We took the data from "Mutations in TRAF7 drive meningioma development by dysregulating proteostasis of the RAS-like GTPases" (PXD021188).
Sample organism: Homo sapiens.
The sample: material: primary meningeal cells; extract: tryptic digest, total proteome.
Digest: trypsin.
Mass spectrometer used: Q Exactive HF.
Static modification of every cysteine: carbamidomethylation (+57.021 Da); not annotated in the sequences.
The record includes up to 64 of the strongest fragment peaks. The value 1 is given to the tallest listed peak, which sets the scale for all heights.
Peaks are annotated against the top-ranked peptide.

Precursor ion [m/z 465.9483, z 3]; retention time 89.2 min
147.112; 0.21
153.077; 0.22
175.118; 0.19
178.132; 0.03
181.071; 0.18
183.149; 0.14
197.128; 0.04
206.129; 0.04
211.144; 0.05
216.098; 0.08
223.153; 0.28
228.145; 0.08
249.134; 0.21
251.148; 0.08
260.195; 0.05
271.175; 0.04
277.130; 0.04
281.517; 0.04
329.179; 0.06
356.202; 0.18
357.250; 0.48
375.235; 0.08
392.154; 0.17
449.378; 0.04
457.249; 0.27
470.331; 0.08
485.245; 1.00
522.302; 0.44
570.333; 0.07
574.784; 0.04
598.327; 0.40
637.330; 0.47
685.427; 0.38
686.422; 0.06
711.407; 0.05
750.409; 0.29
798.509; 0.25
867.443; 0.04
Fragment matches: 147.11 y1, 260.20 y2, 357.25 y3, 470.33 y4, 685.43 y6, 798.51 y7, 228.15 b2, 356.20 b3, 485.25 b4, 598.33 b5, 711.41 b6, 457.25 a4, 570.33 a5, 183.15 int(LP-CO), 211.14 int(LP), 216.10 int(SQ), 329.18 int(LSQ)
Likeliest peptide: RAQEILSQLPIK (99%)
Mods: none | Theoretical neutral mass: 1394.8245 Da | Matched intensity: 56% | Backbone bonds with an ion: 9 of 11 | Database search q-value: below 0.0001 | Precursor neutral mass: 1394.823 Da | Residues whose order the peaks leave open: R1-A2, S7-Q8